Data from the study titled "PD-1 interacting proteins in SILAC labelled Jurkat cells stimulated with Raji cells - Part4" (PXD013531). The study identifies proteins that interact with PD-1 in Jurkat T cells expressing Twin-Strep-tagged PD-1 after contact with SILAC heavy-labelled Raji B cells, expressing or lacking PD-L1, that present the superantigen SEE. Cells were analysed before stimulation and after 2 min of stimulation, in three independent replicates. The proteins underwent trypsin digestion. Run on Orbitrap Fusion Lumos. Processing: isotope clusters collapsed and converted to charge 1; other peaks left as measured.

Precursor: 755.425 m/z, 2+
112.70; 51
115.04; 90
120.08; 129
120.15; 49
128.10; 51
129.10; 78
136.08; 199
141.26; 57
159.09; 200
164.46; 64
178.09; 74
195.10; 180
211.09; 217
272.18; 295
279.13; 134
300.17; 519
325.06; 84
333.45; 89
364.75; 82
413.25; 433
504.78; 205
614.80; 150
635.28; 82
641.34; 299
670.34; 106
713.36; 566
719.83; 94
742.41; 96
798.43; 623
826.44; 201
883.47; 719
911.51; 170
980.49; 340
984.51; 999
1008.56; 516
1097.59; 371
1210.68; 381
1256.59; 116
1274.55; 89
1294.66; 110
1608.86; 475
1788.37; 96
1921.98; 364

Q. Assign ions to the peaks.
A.
y6 713.36
y7 +I 826.44
y8 +G 883.47
y9 +T 984.51
y10 +L 1097.59
y11 +L 1210.68
b2 +WL 300.17
b3 +L 413.25
a2 272.18
W immonium 159.09

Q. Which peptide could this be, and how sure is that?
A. WLLLTGISAQQNR(+10.01)
Confidence: 99%
Not ruled out: none

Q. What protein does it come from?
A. Clathrin heavy chain 1 (CLTC, Q00610), residues 164 to 176.

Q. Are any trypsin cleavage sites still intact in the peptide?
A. None.

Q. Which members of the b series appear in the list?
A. b2 and b3.